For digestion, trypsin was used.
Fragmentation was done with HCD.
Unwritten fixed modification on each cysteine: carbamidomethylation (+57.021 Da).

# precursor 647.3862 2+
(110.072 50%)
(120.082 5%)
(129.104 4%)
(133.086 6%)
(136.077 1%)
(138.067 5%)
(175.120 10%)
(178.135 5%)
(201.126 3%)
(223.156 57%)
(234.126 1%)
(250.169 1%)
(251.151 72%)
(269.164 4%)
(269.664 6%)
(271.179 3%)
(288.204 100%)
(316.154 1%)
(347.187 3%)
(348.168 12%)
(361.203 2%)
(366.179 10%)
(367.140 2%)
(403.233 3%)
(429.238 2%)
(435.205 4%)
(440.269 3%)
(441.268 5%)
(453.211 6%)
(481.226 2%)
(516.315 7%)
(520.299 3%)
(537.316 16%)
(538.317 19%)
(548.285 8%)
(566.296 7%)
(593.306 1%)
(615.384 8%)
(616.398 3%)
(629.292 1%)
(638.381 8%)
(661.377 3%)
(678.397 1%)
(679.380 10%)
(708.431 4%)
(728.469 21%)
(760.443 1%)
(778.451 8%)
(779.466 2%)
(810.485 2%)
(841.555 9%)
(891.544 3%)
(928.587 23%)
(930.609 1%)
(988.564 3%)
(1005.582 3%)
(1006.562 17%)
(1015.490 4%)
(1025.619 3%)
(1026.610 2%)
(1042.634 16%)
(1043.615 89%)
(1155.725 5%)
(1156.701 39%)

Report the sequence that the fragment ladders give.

At charge 2+, a precursor m/z of 647.3862 gives a neutral mass of 1292.758 Da.

y ladder from the C-terminus, baseline water + proton = 19.018:
y1 175.120: +156.102 = R
y2 288.204: +113.084 = L/I
y3 403.233: +115.029 = D
y4 516.315: +113.082 = L/I
y5 615.384: +99.069 = V
y6 728.469: +113.085 = L/I
y7 841.555: +113.086 = L/I
y8 928.587: +87.032 = S
y9 1043.615: +115.028 = maybe D
y10 1156.701: +113.086 = L/I
MH+ exceeds the last y ion by 137.06, corresponding to H

Stepping through the b ions from the N-terminus, beginning from a proton (1.007):
b2 251.151: +250.144 = maybe H + L/I; order not shown
b3 366.179: +115.028 = maybe D
b4 453.211: +87.032 = S
b5 566.296: +113.085 = L/I
b6 679.380: +113.084 = L/I
b7 778.451: +99.071 = V
b9 1006.562: +228.111 = maybe D + L/I, or E + V, or M + P; order not shown
Going from the last b ion to the whole peptide (MH+ minus water): 269.19 = maybe L/I + R; order not shown

These singly charged ions give only part of the sequence: HL[115.028 Da]SLLVLDLR. Read L as L or I.

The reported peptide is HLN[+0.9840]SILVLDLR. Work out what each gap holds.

N[+0.9840] weighs 115.027, for the gap of 115.028.
Its calculated mass is 1292.745 Da, and the precursor gives 1292.758.

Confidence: 99%
Ions assigned:
110.07: imm(H)
175.12: y1
201.13: int(SI)
223.16: a2
251.15: b2
271.18: y2-NH3
288.20: y2
316.15: int(LN[+0.9840]S)
348.17: b3-H2O
366.18: b3
403.23: y3
429.24: int(LN[+0.9840]SI)
435.21: b4-H2O
453.21: b4
516.32: y4
548.29: b5-H2O
566.30: b5
615.38: y5
638.38: precursor-H2O(2+)
661.38: b6-H2O
679.38: b6
728.47: y6
760.44: b7-H2O
778.45: b7
841.56: y7
928.59: y8
1006.56: b9
1043.62: y9
1156.70: y10